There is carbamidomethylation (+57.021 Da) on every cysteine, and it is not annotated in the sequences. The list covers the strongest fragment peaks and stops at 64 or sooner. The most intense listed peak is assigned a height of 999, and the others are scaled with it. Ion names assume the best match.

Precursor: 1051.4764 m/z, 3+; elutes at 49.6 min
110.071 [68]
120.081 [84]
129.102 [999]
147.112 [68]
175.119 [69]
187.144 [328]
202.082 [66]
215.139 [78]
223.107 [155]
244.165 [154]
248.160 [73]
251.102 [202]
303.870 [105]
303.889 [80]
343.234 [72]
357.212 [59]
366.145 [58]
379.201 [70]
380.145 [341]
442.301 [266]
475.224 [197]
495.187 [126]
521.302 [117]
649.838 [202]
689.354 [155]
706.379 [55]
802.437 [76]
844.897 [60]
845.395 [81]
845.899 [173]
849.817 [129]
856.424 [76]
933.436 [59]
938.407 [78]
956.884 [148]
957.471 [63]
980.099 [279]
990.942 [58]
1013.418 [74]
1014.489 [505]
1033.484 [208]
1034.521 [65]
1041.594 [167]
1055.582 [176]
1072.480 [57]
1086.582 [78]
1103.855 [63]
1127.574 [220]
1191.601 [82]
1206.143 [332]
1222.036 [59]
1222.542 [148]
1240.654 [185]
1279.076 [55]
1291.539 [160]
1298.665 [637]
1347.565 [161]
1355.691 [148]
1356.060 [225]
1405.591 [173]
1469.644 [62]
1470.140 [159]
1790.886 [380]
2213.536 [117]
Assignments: {"y1 +K": 147.112, "y2 +T": 248.160, "y3 +M": 379.201, "y7": 856.424, "y8 +T": 957.471, "y9 +G": 1014.489, "y10 +I": 1127.574, "y11 +L": 1240.654, "y12 +D": 1355.691, "y17++": 933.436, "y18++ +D": 990.942, "y19++ +Y": 1072.480, "y22++ +CYD": 1291.539, "y23++ +E": 1356.060, "y24++ +V": 1405.591, "y25++ +K": 1469.644, "y25+++": 980.099, "b2 +TI": 215.139, "b3 +K": 343.234, "b4 +V": 442.301, "b16++": 956.884, "b17++ +L": 1013.418, "b21++": 1222.542, "y1-H2O": 129.102, "a2": 187.144, "int KVE": 357.212, "imm. H": 110.071, "imm. F": 120.081, "y25++ 13C": 1470.140}
Proposed peptide: TIKVECYDYDNDGSHDLIGTFQTTMTK (confidence 99%)
Modifications: only the fixed ones
Chemical formula: C135H206N34O49S2
Mass error: -1.3 ppm
Explained intensity: 49%
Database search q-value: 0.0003
Protein match: Copine-3 (CPNE3, O75131)
Taxon: Homo sapiens
Stretches of unproven order: T1-I2, C6-D8, N11-H15, Q22-T24

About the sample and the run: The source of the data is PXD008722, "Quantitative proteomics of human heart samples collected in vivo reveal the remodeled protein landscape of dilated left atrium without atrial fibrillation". Species sampled: Homo sapiens. Sample details: material: right atrium biopsy; clinical group: mitral valve regurgitation; fraction: 8. Digestion: trypsin. Instrument and fragmentation method: Q Exactive, HCD.